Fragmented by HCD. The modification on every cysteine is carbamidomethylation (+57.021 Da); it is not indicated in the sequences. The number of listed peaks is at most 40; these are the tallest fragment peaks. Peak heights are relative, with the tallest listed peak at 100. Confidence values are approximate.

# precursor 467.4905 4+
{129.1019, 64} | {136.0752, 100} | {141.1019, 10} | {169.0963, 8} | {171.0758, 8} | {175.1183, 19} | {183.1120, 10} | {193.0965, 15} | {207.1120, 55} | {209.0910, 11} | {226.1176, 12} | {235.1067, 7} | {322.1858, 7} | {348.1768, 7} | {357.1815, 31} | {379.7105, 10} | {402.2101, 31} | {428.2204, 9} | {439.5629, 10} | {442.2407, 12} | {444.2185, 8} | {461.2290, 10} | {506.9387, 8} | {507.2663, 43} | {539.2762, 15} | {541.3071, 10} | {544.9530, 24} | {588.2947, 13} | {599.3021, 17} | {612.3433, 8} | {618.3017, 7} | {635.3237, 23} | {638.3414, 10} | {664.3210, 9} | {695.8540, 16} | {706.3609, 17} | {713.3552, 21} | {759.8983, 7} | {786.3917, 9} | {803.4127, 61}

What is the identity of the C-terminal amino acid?
R, arginine.

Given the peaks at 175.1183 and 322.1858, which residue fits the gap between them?
The peaks are 147.0675 apart, matching phenylalanine (F) with residue mass 147.0684.

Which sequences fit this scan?
AYNKDKESKPAQGQFR
How sure: very high
Lower-ranked matches: none

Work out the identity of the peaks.
imm. Y 136.0752, PA-28 internal 141.1019, PA internal 169.0963, y1 175.1183, a2 207.1120, b2 235.1067, y2 322.1858, y7^2 402.2101, y13^3 506.9387, y4 507.2663, y14^3 544.9530, y15^3 599.3021, y5-17 618.3017, y5 635.3237, y11^2 638.3414, y12^2 695.8540, y6 706.3609, y13^2 759.8983, y7-17 786.3917, y7 803.4127